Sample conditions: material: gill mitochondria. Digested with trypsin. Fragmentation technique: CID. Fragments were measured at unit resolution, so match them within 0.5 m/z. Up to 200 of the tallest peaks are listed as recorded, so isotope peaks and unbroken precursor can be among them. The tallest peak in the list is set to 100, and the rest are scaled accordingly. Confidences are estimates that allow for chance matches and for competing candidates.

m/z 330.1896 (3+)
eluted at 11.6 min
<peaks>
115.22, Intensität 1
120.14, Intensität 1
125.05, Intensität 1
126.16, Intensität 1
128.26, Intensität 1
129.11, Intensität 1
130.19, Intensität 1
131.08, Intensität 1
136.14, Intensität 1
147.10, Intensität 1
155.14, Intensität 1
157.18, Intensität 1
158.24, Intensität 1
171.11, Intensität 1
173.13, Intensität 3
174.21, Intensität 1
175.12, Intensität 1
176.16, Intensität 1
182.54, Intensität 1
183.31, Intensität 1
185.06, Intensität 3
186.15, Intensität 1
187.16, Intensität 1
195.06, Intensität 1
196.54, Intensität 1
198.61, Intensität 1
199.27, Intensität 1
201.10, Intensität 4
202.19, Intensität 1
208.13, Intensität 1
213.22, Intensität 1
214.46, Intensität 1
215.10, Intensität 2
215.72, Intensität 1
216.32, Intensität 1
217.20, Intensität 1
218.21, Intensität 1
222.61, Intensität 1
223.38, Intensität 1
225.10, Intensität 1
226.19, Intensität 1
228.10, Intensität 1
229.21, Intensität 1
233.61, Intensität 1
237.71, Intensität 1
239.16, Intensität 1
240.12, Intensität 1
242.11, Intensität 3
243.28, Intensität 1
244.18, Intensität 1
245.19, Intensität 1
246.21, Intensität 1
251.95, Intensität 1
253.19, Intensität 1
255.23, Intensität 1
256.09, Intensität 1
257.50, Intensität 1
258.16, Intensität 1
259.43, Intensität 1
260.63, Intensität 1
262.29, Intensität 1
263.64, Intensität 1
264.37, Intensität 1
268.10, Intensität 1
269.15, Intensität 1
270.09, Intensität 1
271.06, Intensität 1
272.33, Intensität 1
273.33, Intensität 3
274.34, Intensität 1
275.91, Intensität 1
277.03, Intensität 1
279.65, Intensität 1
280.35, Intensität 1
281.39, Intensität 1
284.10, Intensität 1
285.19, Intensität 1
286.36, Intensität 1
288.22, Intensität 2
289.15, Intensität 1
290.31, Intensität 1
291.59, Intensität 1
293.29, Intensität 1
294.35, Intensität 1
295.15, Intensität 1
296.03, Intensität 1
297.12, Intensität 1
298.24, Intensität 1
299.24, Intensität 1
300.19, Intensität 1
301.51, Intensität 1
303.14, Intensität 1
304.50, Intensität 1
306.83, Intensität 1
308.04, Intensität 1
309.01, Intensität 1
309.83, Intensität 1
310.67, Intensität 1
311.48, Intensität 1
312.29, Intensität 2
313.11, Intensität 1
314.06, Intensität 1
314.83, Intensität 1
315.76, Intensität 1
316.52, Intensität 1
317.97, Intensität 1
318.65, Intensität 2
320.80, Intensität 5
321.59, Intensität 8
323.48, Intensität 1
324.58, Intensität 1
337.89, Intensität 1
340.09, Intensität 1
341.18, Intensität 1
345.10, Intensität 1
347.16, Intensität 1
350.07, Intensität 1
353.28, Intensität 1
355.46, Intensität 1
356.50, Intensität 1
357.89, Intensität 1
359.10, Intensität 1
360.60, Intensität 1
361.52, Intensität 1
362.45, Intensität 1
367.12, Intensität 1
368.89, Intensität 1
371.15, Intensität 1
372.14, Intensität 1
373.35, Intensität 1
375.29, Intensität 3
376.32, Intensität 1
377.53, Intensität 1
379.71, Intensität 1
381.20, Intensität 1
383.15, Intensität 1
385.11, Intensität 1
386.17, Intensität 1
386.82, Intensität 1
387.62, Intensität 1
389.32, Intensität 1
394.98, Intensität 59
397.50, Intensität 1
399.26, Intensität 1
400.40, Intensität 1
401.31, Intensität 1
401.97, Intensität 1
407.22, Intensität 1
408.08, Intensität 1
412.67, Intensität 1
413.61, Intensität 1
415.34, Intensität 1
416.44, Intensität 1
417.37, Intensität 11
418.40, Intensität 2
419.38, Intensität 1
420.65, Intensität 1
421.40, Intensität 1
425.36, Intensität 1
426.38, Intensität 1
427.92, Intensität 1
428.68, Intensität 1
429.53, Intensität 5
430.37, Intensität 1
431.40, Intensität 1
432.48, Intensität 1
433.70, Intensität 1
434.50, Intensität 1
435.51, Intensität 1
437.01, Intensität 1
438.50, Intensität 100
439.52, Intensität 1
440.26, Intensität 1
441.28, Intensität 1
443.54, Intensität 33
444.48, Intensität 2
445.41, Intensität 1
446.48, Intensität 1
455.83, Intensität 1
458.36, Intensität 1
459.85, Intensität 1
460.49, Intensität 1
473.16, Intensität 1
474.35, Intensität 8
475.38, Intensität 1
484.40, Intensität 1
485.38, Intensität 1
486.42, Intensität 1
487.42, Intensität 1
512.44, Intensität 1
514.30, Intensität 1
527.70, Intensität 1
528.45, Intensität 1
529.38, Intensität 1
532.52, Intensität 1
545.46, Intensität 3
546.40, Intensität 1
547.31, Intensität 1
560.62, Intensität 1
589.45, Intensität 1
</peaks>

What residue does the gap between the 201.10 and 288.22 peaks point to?
For a gap of 87.12, the match is serine (S), with residue mass 87.03.

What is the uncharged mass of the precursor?
Using (m/z − 1.00728) × 3, the mass is 987.547 Da.

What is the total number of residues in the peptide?
It contains 8 residues.

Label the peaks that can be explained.
394.98: y6++; 438.50: y7++; 201.10: b2+; 288.22: b3+; 417.37: b4+; 545.46: b5+; 273.33: b5++; 429.53: y7-H2O++; 320.80: b6-H2O++; 173.13: a2+; 418.40: b4+ iso1; 546.40: b5+ iso1

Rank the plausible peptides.
[Acetyl]-ASSEKIRR (confidence 0.99)